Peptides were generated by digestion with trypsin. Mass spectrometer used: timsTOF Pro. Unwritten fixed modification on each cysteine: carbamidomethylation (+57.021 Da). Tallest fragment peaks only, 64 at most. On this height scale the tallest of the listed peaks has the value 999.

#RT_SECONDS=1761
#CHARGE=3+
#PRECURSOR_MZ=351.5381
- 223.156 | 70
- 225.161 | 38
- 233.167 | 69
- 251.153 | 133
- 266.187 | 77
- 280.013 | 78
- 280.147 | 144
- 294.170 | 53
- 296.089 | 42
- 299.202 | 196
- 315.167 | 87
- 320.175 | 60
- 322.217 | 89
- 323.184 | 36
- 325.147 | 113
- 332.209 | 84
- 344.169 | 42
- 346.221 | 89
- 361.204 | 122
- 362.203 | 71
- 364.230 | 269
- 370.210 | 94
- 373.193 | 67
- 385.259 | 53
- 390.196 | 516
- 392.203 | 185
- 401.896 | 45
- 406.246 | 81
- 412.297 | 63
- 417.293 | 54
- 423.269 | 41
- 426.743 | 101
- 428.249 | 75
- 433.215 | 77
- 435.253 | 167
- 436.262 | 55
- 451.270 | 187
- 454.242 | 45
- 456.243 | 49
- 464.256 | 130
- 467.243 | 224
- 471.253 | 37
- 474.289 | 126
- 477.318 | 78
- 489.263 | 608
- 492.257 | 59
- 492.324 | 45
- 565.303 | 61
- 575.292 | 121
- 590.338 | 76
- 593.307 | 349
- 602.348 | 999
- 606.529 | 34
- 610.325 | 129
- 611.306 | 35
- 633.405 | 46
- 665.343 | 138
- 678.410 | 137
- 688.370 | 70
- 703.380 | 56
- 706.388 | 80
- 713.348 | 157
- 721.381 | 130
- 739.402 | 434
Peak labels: y4 = 390.196, y5 = 489.263, y6 = 602.348, y7 = 739.402, y7 2+ = 370.210, y8 2+ = 426.743, b4 = 451.270, b6 2+ = 332.209, y3-H2O = 315.167, y5-H2O = 471.253, y7-H2O = 721.381, y7-H2O 2+ = 361.204, y9-H2O 2+ = 474.289, a4 = 423.269, internal-IIH = 364.230, internal-IIHL = 477.318
Possible sequences:
#1 SIIHLVGGEK: high
Mods: none | Molecular formula: C47H81N13O14 | Mass error: -9.6 ppm | Cleavages seen: 5 of 9 | Observed mass: 1051.592 Da | Order taken from the database: S1-I2, G7-K10